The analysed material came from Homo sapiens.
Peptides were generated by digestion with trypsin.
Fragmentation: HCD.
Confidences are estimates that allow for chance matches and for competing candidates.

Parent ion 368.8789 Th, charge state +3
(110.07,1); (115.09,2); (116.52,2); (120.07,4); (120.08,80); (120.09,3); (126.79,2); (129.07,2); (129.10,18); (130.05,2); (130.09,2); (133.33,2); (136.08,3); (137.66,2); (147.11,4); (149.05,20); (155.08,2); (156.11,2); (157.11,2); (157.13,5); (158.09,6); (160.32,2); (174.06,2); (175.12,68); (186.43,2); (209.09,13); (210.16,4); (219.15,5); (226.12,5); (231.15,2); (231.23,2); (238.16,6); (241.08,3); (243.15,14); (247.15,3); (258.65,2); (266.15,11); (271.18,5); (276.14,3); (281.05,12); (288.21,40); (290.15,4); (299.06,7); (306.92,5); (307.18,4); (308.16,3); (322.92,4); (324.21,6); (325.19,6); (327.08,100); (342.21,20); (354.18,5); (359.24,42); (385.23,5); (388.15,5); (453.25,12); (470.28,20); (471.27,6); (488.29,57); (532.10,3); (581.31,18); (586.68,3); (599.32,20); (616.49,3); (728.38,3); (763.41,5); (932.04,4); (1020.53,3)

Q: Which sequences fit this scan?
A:
- NKVFQEALR	firm

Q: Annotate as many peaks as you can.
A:
175.12	y1
288.21	y2
359.24	y3
488.29	y4
763.41	y6
243.15	b2
342.21	b3
157.11	y1-18
158.09	y1-17
271.18	y2-17
470.28	y4-18
599.32	y5-17
226.12	b2-17
324.21	b3-18
325.19	b3-17
471.27	b4-18
728.38	b6-18
276.14	int FQ
120.08	immonium F

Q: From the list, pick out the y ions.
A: y1, y2, y3, y4 and y6.

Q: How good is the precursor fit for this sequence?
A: That is an error of +5.5 ppm, since the calculated m/z is 368.8769.

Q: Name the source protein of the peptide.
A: Protein unc-45 homolog A (UNC45A, Q9H3U1), residues 125 to 133.